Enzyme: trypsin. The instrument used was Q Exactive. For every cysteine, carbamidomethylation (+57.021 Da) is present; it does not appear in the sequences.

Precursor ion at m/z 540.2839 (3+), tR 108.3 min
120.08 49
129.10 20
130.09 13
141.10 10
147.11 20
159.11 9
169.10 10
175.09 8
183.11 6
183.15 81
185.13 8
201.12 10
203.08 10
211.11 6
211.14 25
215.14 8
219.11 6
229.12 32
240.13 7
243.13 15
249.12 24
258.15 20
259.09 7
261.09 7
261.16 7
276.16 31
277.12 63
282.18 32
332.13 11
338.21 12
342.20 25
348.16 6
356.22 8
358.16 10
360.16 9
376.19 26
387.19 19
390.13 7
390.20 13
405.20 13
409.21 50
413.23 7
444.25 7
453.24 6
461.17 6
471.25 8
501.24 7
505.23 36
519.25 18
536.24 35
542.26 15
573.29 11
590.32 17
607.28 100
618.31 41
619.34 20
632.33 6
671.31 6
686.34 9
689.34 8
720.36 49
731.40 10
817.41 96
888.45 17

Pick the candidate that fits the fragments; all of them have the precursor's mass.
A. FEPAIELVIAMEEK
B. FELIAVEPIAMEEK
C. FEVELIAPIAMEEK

The answer is C. Tally of matched b and y ions: 7 for A, 10 for B and 14 for C.

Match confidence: 99%
Ion assignments: imm. F 120.08; y1-H2O 129.10; y1-NH3 130.09; internal-AP-CO 141.10; y1 147.11; internal-AP 169.10; internal-AM-CO 175.09; internal-PI-CO 183.15; internal-IA 185.13; internal-EV-CO 201.12; internal-AM 203.08; internal-EV-H2O 211.11; internal-PI 211.14; internal-EL-CO 215.14; internal-EV 229.12; internal-EL 243.13; a2 249.12; y2-H2O 258.15; internal-EE 259.09; internal-ME 261.09; y2 276.16; b2 277.12; internal-IAP 282.18; internal-AME 332.13; internal-ELI-H2O 338.21; internal-VEL 342.20; internal-ELI 356.22; internal-EVE 358.16; b3 376.19; y3-H2O 387.19; internal-MEE 390.13; y3 405.20; y7^2 409.21; internal-AMEE 461.17; internal-EVEL 471.25; b4 505.23; y4 536.24; internal-PIAME 542.26; a5 590.32; y5 607.28; b5 618.31; internal-PIAMEE 671.31; y6 720.36; b6 731.40; y7 817.41; y8 888.45